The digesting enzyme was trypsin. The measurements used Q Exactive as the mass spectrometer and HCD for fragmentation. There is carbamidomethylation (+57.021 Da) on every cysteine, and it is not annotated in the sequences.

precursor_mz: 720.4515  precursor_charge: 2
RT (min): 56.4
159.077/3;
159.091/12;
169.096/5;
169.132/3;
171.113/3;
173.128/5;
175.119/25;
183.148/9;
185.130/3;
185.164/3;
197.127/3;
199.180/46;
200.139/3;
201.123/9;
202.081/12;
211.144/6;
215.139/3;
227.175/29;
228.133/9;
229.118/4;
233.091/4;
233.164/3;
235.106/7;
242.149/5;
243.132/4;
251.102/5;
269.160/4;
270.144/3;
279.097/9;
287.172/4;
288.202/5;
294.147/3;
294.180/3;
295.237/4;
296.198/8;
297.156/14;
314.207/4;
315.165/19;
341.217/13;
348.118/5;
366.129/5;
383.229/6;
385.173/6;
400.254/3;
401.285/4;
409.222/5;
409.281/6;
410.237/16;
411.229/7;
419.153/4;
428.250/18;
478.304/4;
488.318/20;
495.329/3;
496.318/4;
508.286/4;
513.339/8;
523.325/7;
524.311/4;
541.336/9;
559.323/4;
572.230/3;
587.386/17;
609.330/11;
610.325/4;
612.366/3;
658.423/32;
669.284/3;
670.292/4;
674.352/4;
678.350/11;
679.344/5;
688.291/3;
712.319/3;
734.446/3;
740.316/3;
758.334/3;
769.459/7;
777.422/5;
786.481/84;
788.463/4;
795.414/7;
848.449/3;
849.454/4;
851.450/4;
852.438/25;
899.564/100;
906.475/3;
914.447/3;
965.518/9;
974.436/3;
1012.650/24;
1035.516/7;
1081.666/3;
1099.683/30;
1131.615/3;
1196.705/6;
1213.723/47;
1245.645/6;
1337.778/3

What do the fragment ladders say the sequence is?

The precursor is at m/z 720.4515, its charge is 2+, and its neutral mass is 1438.888 Da.

In the y series, reading runs from the C-terminus and begins at water plus a proton (19.018):
y1 175.119: +156.101 = R
y2 288.202: +113.083 = L/I
y3 401.285: +113.083 = L/I
y4 488.318: +87.033 = S
y5 587.386: +99.068 = V
y6 658.423: +71.037 = A
y7 786.481: +128.058 = Q
y8 899.564: +113.083 = L/I
y9 1012.650: +113.086 = L/I
y10 1099.683: +87.033 = S
y11 1213.723: +114.040 = N
From the end of the y ladder to the whole peptide (MH+): 226.17 = possibly L/I + L/I

b ladder, read from the N-terminal end, beginning with a proton (1.007):
b2 227.175: +226.168 = possibly L/I + L/I
b3 341.217: +114.042 = N
b4 428.250: +87.033 = S
b5 541.336: +113.086 = L/I

These steps get as far as [226.168 Da]NSLLQAVSLLR, leaving the gaps open. L = Leu or Ile.

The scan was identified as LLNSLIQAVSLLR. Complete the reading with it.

The gap of 226.168 is LL, calculated 226.168.
Calculated mass 1438.887 Da; observed 1438.888 Da.

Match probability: 99%
Ion assignments: {"y1": 175.119, "y2": 288.202, "y3": 401.285, "y4": 488.318, "y5": 587.386, "y6": 658.423, "y7": 786.481, "y8": 899.564, "y9": 1012.650, "y10": 1099.683, "y11": 1213.723, "b2": 227.175, "b3": 341.217, "b4": 428.250, "b5": 541.336, "y7-NH3": 769.459, "y10-H2O": 1081.666, "y11-NH3": 1196.705, "b4-H2O": 410.237, "b5-H2O": 523.325, "b5-NH3": 524.311, "a2": 199.180, "a4": 400.254, "a5": 513.339, "int. AV": 171.113, "int. SL-CO": 173.128, "int. LN-CO": 200.139, "int. SL": 201.123, "int. NS": 202.081, "int. LN": 228.133, "int. IQ": 242.149, "int. SLI-H2O": 296.198, "int. LNS-H2O": 297.156, "int. SLI": 314.207, "int. LNS": 315.165}